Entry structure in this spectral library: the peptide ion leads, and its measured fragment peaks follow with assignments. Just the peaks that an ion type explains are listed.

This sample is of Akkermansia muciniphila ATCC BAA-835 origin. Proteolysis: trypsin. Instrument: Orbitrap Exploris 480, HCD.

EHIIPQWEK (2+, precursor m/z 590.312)
102.0550 3 a1
110.0713 12 immonium H
129.1021 16 y1-18
130.0863 5 y1-17
147.1126 10 y1
159.0916 9 immonium W
223.1561 3 internal HI-28
226.1196 8 internal PQ
239.1143 5 a2
249.0982 41 b2-18
251.1508 3 internal HI
258.1446 4 y2-18
267.1089 51 b2
276.1552 4 y2
362.1821 30 b3-18
380.1928 41 b3
412.1971 7 internal PQW
462.2343 19 y3
493.2761 11 b4
525.7903 13 y8^2
541.2399 11 internal PQWE
573.2709 5 y4-17
581.3076 6 prec-18^2
669.3369 5 y5-18
687.3457 100 y5
718.3908 6 b6
782.4171 3 y6-18
800.4305 38 y6
913.5161 27 y7
Est. probability: 0.99

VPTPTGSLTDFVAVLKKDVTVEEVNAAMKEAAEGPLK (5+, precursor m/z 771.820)
120.0806 63 immonium F
129.1022 36 y1-18
147.1122 11 y1
169.1331 12 a2
171.1127 21 internal VA
197.1279 19 b2
199.1080 22 internal PT
298.1756 16 b3
414.2713 16 y4
608.3180 21 y12^2
665.3428 20 y13^2
685.3925 16 y7
714.8793 17 y14^2
753.4188 12 b8
768.4146 12 prec-17^5
768.6123 15 prec-17^5 iso1
768.8101 13 prec-17^5 iso2
769.0078 11 prec-17^5 iso3
779.3998 26 y15^2
786.4241 10 y22^3
814.4303 16 y8
824.1152 13 y23^3
843.9241 56 y16^2
857.1288 13 y24^3
857.4695 29 y24^3 iso1
880.8176 53 b25^3
881.1487 100 b25^3 iso1
893.4496 26 y17^2
913.8356 22 y26^3
942.5219 13 y9
943.9866 14 y18^2
969.4886 43 b10
1051.0303 10 y20^2
1051.5322 15 y20^2 iso1
1115.0665 11 y21^2
1116.5500 31 b11
1120.5946 11 y32^3
Est. probability: 0.99

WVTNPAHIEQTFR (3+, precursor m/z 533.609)
110.0712 63 immonium H
120.0813 9 immonium F
159.0920 60 immonium W
175.1215 10 y1
216.0984 17 internal TN
258.1599 71 a2
286.1529 11 b2
306.1533 9 internal PAH
465.7427 52 y7^2
501.2584 11 y8^2
527.9334 20 prec-17^3
549.7880 100 y9^2
606.8109 23 y10^2
657.3339 51 y11^2
680.3353 53 y5
698.3604 11 y12-17^2
706.8667 36 y12^2
793.4196 62 y6
930.4753 63 y7
1001.5052 15 y8
1098.5707 42 y9
Est. probability: 0.99

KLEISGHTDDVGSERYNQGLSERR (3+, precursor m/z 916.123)
175.1188 28 y1
331.2197 5 y2
371.2285 5 b3
484.3140 6 b4
628.3693 4 b6
639.8354 5 y10^2
765.4282 5 b7
792.7152 4 y21^3
825.9213 31 y14^2
835.7325 11 y22^3
873.4219 15 y23^3
883.4311 27 y15^2
910.1194 46 prec-18^3
910.4512 100 prec-17^3
981.4958 8 b9
991.4606 7 y17^2
1060.0057 5 y18^2
1080.0129 4 y19-17^2
1088.5089 9 y19^2
1096.5336 15 b10
1123.0249 6 y20-18^2
1123.5131 8 y20-17^2
1132.0299 22 y20^2
1179.5649 4 y21-18^2
1188.5707 11 y21^2
1200.0468 5 b22-17^2
1208.5656 6 b22^2
1244.0748 4 y22-18^2
1253.0896 10 y22^2
1278.1185 5 b23-17^2
1286.6298 24 b23^2
1309.6355 4 y23^2
1310.1353 7 y23^2 iso1
Est. probability: 0.99